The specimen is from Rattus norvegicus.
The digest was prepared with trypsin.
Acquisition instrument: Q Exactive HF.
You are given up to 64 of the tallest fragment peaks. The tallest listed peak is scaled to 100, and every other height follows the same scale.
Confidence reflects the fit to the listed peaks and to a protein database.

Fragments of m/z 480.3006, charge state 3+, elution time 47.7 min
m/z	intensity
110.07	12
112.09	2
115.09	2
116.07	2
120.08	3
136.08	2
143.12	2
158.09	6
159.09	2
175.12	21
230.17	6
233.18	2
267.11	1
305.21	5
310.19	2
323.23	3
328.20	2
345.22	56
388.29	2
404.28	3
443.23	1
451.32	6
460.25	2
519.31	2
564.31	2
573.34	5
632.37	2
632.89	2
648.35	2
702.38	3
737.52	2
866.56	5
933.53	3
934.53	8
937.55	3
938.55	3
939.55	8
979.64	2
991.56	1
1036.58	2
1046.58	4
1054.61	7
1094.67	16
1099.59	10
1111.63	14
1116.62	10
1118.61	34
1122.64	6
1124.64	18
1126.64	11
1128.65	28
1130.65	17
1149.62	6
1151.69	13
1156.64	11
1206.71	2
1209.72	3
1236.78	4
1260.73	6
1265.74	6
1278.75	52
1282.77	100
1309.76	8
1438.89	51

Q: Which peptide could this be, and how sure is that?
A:
* (+304.21)-K(+304.21)ELDGLR (high, 99%)

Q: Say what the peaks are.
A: 175.12 = y1, 345.22 = y3, 460.25 = y4, 573.34 = y5, 702.38 = y6, 737.52 = b1, 866.56 = b2, 979.64 = b3, 1094.67 = b4, 1151.69 = b5, 632.89 = b6^2, 158.09 = y1-NH3, 328.20 = y3-NH3, 443.23 = y4-NH3, 1438.89 = precursor, 112.09 = Imm-R-NH3, 305.21 = whole tag

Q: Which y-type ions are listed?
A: y1, y3, y4, y5 and y6.